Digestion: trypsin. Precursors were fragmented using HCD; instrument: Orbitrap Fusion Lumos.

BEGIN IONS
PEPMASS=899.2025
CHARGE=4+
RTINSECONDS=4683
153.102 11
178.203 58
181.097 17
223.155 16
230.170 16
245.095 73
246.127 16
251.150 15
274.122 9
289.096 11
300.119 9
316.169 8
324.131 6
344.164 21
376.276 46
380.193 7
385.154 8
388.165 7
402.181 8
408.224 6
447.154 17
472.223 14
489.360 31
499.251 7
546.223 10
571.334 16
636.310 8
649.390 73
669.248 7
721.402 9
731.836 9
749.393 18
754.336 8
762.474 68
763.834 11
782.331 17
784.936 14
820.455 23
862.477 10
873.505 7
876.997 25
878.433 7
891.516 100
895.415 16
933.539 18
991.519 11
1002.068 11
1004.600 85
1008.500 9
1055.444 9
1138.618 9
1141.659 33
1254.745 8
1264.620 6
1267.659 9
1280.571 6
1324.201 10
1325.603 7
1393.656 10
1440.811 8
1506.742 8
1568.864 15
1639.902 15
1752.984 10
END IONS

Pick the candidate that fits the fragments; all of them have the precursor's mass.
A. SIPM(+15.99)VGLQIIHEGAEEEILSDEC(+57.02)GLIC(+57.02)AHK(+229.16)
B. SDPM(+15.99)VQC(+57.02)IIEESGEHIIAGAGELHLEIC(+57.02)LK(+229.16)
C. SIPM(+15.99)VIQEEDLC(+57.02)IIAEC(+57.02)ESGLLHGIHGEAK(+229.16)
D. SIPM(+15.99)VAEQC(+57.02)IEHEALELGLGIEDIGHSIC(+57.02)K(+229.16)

Best fit: B

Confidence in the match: high, 98%
Interpreted peaks:
| m/z | ion |
|---|---|
| 223.155 | internal HI-CO |
| 230.170 | tag ion |
| 245.095 | internal PM(+15.99) |
| 246.127 | internal C(+57.02)I-CO |
| 251.150 | internal HI |
| 274.122 | internal C(+57.02)I |
| 289.096 | internal QC(+57.02) |
| 300.119 | b3 |
| 324.131 | internal GEH |
| 344.164 | internal PM(+15.99)V |
| 376.276 | y1 |
| 380.193 | internal EHI |
| 388.165 | internal VQC(+57.02) |
| 402.181 | internal QC(+57.02)I |
| 447.154 | b4 |
| 472.223 | internal PM(+15.99)VQ |
| 489.360 | y2 |
| 546.223 | b5 |
| 571.334 | y7²⁺ |
| 649.390 | y3 |
| 762.474 | y4 |
| 784.936 | y12²⁺ |
| 820.455 | y13²⁺ |
| 873.505 | y5-H2O |
| 876.997 | y14²⁺ |
| 891.516 | y5 |
| 933.539 | y15²⁺ |
| 1002.068 | y16²⁺ |
| 1004.600 | y6 |
| 1138.618 | y19²⁺ |
| 1141.659 | y7 |
| 1254.745 | y8 |
| 1267.659 | y21²⁺ |
| 1324.201 | y22²⁺ |
| 1440.811 | y10 |
| 1568.864 | y12 |
| 1639.902 | y13 |
| 1752.984 | y14 |